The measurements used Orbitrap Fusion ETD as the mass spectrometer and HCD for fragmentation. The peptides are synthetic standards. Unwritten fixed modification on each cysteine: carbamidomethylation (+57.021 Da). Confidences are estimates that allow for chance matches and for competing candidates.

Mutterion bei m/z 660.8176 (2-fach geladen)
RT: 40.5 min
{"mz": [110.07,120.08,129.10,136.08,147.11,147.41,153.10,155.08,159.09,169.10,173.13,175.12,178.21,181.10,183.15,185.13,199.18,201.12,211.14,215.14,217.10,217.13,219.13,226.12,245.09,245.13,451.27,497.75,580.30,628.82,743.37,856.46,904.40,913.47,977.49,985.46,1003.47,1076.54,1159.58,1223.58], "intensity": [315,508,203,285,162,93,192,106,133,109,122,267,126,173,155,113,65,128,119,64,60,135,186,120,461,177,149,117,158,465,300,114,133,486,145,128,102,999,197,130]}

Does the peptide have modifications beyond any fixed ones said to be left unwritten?
Yes, report oxidation on M2.

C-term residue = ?
R = arginine.

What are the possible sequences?
1. PM(ox)YGLYEYLR | 99%

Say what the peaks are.
y8 = 1076.54 | y7 = 913.47 | precursor-CH4SO++ = 628.82 | b2 = 245.09 | y5 = 743.37 | Y immonium = 136.08 | y1 = 175.12 | y9-CH4SO = 1159.58 | b2-CH4SO = 181.10 | y3 = 451.27 | y9 = 1223.58 | y6 = 856.46 | a2 = 217.10

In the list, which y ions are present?
y1, y3, y5, y6, y7, y8 and y9.

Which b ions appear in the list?
b2.